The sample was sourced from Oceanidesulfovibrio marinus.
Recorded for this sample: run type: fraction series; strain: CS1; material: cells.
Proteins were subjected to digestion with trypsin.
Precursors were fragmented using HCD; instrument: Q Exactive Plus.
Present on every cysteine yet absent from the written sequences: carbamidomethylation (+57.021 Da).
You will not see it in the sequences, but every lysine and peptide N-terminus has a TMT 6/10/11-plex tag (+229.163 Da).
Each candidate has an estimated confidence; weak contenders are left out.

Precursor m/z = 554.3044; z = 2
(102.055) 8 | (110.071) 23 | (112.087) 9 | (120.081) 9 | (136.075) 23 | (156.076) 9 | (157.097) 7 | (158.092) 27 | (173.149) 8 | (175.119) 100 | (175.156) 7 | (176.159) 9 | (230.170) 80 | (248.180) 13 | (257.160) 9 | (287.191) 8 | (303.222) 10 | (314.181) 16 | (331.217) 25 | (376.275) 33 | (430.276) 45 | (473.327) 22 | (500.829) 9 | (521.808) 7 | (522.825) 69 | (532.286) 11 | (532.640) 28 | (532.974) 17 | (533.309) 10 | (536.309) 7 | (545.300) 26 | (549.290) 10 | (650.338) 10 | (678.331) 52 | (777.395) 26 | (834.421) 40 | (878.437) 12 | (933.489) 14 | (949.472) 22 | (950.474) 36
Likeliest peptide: TSMEVGVR
Confidence: near certain, 99%
Alternative assignments: none in contention
Mods: only the fixed ones; Formula: C43[13C]4H83N12[15N]O15S; Monoisotopic mass: 1106.5957 Da; Precursor error: -1.3 ppm; Backbone bonds with an ion: 6 of 7; From protein: Acyl-CoA thioesterase (DQK91_03165, A0A6P1ZJ13); Position in protein: 85-92; Observed mass: 1106.594 Da
Ions assigned:
175.119,y(1)
430.276,y(4)
331.217,b(1)
549.290,b(3)
678.331,b(4)
777.395,b(5)
834.421,b(6)
933.489,b(7)
158.092,y(1)-NH3
257.160,y(2)-NH3
314.181,y(3)-NH3
303.222,a(1)
650.338,a(4)
545.300,p-H2O(2+)
157.097,internal-VG
102.055,imm. E
112.087,imm. R-NH3
230.170,intact tag